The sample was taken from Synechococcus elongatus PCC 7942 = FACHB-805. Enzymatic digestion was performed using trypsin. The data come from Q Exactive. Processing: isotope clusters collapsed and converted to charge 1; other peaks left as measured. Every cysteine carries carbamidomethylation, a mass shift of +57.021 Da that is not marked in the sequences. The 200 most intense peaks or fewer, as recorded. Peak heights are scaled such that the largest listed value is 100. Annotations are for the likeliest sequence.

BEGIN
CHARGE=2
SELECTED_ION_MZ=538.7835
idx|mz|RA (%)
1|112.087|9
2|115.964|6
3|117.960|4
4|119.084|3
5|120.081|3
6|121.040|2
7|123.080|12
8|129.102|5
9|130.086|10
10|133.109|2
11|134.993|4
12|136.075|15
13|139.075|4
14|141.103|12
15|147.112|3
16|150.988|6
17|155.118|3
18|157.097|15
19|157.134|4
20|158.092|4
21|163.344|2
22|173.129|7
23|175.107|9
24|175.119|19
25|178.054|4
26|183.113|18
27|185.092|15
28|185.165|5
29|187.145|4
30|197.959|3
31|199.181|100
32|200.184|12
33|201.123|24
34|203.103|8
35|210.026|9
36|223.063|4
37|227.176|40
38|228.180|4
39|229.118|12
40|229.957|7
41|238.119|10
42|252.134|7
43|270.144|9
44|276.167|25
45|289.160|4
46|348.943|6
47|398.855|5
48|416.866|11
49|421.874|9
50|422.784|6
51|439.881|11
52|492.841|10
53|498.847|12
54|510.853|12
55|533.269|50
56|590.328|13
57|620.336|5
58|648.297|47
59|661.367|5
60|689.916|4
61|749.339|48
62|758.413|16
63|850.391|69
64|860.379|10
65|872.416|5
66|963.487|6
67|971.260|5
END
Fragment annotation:
ion	m/z
y1 +R	175.119
y2 +T	276.167
y5 +GAE	533.269
y6 +N[Deamidated]	648.297
y7 +T	749.339
y8 +T	850.391
b2 +LL	227.176
y1-NH3	158.092
a2	199.181
internal-TT-CO	175.107
internal-TT-H2O	185.092
internal-TT	203.103
Imm-R-NH3	112.087
a2 isotope	200.184
b2 isotope	228.180
Plausible peptides:
* LLTTN[Deamidated]GAETR - 0.99
PTMs: deamidation on N5 | Monoisotopic mass: 1075.5510 Da | Precursor mass error: +1.4 ppm | Share of listed intensity explained: 54% | Backbone bonds with an ion: 6 of 9 | Neutral mass: 1075.552 Da